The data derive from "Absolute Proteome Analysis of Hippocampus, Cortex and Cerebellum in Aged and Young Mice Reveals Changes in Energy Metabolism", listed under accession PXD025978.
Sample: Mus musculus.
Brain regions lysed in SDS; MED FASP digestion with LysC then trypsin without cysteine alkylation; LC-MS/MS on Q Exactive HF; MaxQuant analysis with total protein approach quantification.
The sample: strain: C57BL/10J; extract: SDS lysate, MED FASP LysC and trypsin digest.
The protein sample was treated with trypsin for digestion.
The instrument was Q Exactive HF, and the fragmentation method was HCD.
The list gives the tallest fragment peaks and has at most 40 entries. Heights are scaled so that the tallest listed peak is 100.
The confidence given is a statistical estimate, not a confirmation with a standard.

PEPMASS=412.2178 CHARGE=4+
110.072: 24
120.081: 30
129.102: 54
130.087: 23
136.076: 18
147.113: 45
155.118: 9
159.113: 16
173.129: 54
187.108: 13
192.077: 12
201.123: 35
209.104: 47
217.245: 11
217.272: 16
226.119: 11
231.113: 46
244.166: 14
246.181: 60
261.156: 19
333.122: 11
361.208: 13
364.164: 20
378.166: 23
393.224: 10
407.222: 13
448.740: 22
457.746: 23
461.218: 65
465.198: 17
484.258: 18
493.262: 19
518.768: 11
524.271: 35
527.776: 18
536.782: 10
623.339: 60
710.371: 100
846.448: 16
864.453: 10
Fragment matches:
- y1, 147.113
- y2, 261.156
- y3, 364.164
- y4, 461.218
- y4^2, 231.113
- b2, 209.104
- b7^2, 407.222
- b8^2, 457.746
- b9^2, 493.262
- b10^2, 536.782
- y1-H2O, 129.102
- y1-NH3, 130.087
- y13-H2O^2, 710.371
- b8-H2O^2, 448.740
- b9-H2O^2, 484.258
- b10-H2O^2, 527.776
- int(SL-CO), 173.129
- int(SL), 201.123
- imm. H, 110.072
- imm. F, 120.081
Top candidate: AHTSRFITASLPCNK
P(correct): 0.99
Theoretical neutral mass: 1644.8406 Da
Precursor error: +0.9 ppm
Backbone bonds with an ion: 9 of 14
Organism: Mus musculus
Residues whose order the peaks leave open: A1-H2, T3-I7